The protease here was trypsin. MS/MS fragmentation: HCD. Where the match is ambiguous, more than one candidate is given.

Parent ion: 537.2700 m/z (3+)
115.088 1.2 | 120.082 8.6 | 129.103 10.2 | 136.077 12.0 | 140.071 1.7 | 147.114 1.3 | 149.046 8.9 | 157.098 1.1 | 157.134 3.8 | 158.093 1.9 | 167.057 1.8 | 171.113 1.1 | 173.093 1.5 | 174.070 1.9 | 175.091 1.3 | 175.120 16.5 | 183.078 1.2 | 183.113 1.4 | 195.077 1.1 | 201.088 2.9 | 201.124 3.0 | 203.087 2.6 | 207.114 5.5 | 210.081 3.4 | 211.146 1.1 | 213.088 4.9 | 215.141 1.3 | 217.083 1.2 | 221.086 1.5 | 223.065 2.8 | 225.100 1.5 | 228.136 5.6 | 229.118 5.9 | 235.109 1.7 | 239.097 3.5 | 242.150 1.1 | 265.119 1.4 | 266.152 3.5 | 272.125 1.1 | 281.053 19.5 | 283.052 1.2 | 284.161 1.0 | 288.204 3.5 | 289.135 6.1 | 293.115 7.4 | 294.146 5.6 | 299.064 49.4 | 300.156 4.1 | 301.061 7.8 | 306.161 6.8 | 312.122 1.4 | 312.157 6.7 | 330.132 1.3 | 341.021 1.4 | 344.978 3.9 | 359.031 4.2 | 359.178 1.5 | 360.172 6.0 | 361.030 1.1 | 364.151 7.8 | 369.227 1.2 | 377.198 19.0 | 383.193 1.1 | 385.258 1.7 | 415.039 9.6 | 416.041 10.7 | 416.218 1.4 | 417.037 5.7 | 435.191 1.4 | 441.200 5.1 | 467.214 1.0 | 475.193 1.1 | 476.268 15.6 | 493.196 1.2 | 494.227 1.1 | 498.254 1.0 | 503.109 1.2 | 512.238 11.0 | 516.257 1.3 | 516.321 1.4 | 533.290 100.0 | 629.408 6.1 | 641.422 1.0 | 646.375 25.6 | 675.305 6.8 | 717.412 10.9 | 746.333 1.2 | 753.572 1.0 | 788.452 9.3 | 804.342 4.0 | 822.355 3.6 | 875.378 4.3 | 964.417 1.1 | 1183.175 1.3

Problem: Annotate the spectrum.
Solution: 175.120 is y1+, 306.161 is y2+, 377.198 is y3+, 476.268 is y4+, 533.290 is y5+, 646.375 is y6+, 717.412 is y7+, 788.452 is y8+, 822.355 is b7+, 158.093 is y1-NH3+, 289.135 is y2-NH3+, 360.172 is y3-NH3+, 213.088 is b2-H2O+, 312.157 is b3-H2O+, 441.200 is b4-H2O+, 512.238 is b5-H2O+, 675.305 is b6-H2O+, 804.342 is b7-H2O+, 875.378 is b8-H2O+, 129.103 is int. GV-CO, 157.098 is int. GV, 171.113 is int. LG, 173.093 is int. EA-CO, 175.091 is int. AM-CO, 183.078 is int. EA-H2O, 183.113 is int. TV-H2O, 201.088 is int. EA, 201.124 is int. TV, 203.087 is int. AM, 207.114 is int. AY-CO, 228.136 is int. GVA, 229.118 is int. VE, 235.109 is int. AY, 242.150 is int. ALG, 265.119 is int. YE-CO, 272.125 is int. EAA, 293.115 is int. YE, 300.156 is int. VEA, 359.178 is int. GVAM, 364.151 is int. EAY, 435.191 is int. AYEA, 493.196 is int. EAYE, 136.077 is imm. Y

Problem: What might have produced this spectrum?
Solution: ETVEAYEAALGVAMR - very strong, 99%

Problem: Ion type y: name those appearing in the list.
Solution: y1, y2, y3, y4, y5, y6, y7 and y8.